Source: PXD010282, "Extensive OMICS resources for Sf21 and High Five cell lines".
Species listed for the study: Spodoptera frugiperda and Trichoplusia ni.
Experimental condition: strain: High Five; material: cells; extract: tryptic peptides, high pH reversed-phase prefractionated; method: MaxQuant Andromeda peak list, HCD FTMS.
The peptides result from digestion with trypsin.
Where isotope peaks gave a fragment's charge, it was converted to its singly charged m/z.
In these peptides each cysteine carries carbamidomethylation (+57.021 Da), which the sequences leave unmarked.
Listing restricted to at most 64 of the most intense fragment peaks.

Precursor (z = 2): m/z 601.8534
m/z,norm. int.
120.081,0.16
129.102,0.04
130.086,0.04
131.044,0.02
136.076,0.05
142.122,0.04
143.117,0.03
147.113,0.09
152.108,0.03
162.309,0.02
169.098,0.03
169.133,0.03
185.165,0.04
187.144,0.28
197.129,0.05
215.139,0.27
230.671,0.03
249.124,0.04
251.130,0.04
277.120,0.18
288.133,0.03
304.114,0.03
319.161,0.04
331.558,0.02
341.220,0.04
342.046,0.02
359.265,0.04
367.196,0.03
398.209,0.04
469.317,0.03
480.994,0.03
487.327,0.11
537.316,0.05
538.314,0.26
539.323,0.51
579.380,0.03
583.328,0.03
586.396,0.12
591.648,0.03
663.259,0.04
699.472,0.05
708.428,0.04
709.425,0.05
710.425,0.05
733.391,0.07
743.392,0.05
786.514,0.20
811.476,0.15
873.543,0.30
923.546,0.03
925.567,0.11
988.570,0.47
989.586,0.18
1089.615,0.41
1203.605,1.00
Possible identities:
1) LTDSSLVQLVK	99%
Mods: none
Theoretical neutral mass: 1201.6918 Da
Mass error: +0.4 ppm
Matched intensity: 41%
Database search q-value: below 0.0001
Stretches of unproven order: L9-V10
Assignments: 147.113 y1, 359.265 y3, 487.327 y4, 586.396 y5, 699.472 y6, 786.514 y7, 873.543 y8, 988.570 y9, 1089.615 y10, 215.139 b2, 129.102 y1-H2O, 130.086 y1-NH3, 469.317 y4-H2O, 197.129 b2-H2O, 187.144 a2, 304.114 int TDS, 341.220 int LVQ